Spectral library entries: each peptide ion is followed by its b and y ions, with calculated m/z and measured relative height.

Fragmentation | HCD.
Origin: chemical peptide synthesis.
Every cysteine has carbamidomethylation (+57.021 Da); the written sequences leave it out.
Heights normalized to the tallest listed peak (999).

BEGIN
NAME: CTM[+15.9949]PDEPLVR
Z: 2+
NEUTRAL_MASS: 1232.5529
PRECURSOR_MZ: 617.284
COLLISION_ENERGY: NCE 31
n;mz;Intensity;label
1;175.119;80;y1
2;262.086;170;b2
3;274.187;20;y2
4;409.121;130;b3
5;413.227;50;y7²⁺
6;484.324;190;y4
7;486.745;80;y8²⁺
8;613.367;250;y5
9;728.394;60;y6
10;825.446;999;y7
11;972.482;130;y8
END

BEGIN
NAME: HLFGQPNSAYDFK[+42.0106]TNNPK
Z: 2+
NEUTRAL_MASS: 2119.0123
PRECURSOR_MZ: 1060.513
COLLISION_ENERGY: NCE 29
n;mz;Intensity;label
1;147.113;20;y1
2;244.166;340;y2
3;251.150;999;b2
4;358.208;50;y3
5;398.219;140;b3
6;455.240;100;b4
7;573.299;150;y5
8;583.299;639;b5
9;743.405;50;y6
10;769.368;40;y13²⁺
11;794.394;50;b7
12;890.473;190;y7
13;952.464;40;b9
14;1005.500;120;y8
15;1115.527;50;b10
16;1168.563;60;y9
17;1230.554;100;b11
18;1326.632;50;y11
19;1537.728;360;y13
20;1722.808;40;y15
END

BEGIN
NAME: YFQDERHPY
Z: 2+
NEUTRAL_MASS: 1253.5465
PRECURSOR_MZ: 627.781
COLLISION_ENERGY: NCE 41
n;mz;Intensity;label
1;182.081;80;y1
2;279.134;999;y2
3;311.139;100;b2
4;416.193;140;y3
5;572.294;170;y4
6;701.337;589;y5
7;816.363;270;y6
8;839.368;400;b6
9;944.422;290;y7
10;1091.490;230;y8
END

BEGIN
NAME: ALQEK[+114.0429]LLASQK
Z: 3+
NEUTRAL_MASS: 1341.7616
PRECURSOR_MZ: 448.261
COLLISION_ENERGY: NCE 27
n;mz;Intensity;label
1;147.113;90;y1
2;185.128;290;b2
3;273.666;80;y5²⁺
4;275.171;70;y2
5;313.187;90;b3
6;342.687;40;b5²⁺
7;362.203;350;y3
8;399.229;20;b6²⁺
9;433.241;999;y4
10;442.230;60;b4
11;451.277;80;y7²⁺
12;515.798;30;y8²⁺
13;546.325;709;y5
14;579.828;100;y9²⁺
15;636.370;60;y10²⁺
16;659.409;270;y6
17;684.367;160;b5
18;797.452;260;b6
19;901.547;40;y7
20;1030.589;20;y8
END

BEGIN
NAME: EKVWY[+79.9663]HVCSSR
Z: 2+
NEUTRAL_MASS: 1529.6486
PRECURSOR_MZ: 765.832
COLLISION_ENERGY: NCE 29
n;mz;Intensity;label
1;175.119;130;y1
2;258.145;120;b2
3;349.183;110;y3
4;357.213;420;b3
5;494.689;40;y7²⁺
6;509.214;360;y4
7;543.293;30;b4
8;587.729;549;y8²⁺
9;608.282;220;y5
10;637.263;839;y9²⁺
11;701.310;220;y10²⁺
12;745.341;549;y6
13;786.322;50;b5
14;923.381;30;b6
15;988.371;559;y7
16;1022.450;40;b7
17;1174.450;999;y8
18;1273.518;300;y9
19;1356.544;30;b10
END

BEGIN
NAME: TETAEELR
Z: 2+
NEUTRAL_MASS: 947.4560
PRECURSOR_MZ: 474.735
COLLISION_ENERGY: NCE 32
n;mz;Intensity;label
1;175.119;90;y1
2;231.098;360;b2
3;288.203;190;y2
4;309.166;10;y5²⁺
5;332.145;40;b3
6;417.246;130;y3
7;546.288;230;y4
8;617.325;300;y5
9;718.373;999;y6
10;847.416;50;y7
END